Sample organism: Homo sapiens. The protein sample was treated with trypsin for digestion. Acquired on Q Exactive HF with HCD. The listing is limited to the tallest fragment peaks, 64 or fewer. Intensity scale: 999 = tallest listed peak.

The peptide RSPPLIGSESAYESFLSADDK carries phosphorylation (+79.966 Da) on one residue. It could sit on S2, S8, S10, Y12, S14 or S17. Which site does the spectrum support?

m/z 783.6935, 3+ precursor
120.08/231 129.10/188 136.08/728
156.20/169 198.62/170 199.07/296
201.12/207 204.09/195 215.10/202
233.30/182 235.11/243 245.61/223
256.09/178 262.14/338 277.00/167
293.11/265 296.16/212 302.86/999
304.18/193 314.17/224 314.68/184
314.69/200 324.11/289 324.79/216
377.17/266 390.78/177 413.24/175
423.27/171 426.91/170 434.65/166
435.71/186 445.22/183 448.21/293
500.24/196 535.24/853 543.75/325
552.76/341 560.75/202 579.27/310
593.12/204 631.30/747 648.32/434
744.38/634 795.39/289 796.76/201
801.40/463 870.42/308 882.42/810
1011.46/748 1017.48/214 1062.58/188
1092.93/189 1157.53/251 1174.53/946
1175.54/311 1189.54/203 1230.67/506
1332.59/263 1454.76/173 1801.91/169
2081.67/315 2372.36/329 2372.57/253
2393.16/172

b2 at 324.11, b6 at 744.38 and b7 at 801.40 can be explained by S2 but not by S8. When tested against b2 at 324.11, b6 at 744.38 and b7 at 801.40, the placement at S2 holds and the placement at S10 does not. ion(s): b6 at 744.38, b7 at 801.40 and y10 at 1174.53 | fits: S2 | does not fit: Y12. Result: site S2, RS[+79.9663]PPLIGSESAYESFLSADDK.

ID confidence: 99%
Identified fragments: 1174.53 y10, 535.24 y5, 882.42 y8, 1011.46 y9, 631.30 b5, 136.08 immonium Y, 744.38 b6, 801.40 b7, 648.32 y6, 552.76 b10²⁺, 262.14 y2, 543.75 b10-H2O²⁺, 1175.54 b11, 579.27 b11-H2O²⁺, 870.42 b8-H2O, 448.21 y4, 324.11 b2, 795.39 y7, 377.17 y3, 293.11 int YE, 1332.59 y12, 1157.53 b11-H2O, 235.11 int AY, 120.08 immonium F, 1017.48 b9, 201.12 int LS, 500.24 b9-H2O²⁺, 129.10 y1-H2O, 435.71 b8-H2O²⁺